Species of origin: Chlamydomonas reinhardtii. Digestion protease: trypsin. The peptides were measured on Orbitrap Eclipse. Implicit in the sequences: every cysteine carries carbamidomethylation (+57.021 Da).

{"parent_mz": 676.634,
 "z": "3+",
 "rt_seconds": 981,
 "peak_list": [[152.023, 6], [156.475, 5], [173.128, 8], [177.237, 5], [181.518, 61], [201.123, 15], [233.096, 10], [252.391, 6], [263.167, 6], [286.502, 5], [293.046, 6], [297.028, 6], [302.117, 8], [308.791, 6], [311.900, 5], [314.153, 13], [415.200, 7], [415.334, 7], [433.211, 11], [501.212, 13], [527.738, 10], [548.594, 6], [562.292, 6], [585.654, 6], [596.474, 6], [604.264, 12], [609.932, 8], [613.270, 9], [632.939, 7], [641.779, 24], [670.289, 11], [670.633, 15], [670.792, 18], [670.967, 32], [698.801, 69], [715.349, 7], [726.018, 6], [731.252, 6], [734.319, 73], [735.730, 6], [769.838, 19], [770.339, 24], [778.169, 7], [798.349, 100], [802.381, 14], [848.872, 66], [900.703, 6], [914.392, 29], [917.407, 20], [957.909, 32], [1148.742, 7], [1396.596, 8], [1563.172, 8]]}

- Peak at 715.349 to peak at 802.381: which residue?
  Between the peaks lies a gap of 87.032, matching serine (S), for which the residue mass is 87.032.

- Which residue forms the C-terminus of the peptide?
  Arginine, i.e. R.

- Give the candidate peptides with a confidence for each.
  LSMTGAAGGGGGGHDSGGGGPSQR
Probability correct: 99%

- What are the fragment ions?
  a2 173.128, b2 201.123, int. MT 233.096, b3-18 314.153, b4-18 415.200, b4 433.211, y11(2+) 527.738, y14-18(2+) 604.264, y22(3+) 609.932, y14(2+) 613.270, y15(2+) 641.779, y16(2+) 670.289, precursor-18(3+) 670.633, y16(2+) 13C 670.792, precursor-17(3+) 670.967, y17(2+) 698.801, y8 715.349, y18(2+) 734.319, y19(2+) 769.838, y19(2+) 13C 770.339, y20(2+) 798.349, y9 802.381, y21(2+) 848.872, y22(2+) 914.392, b12 917.407, y23(2+) 957.909, y17 1396.596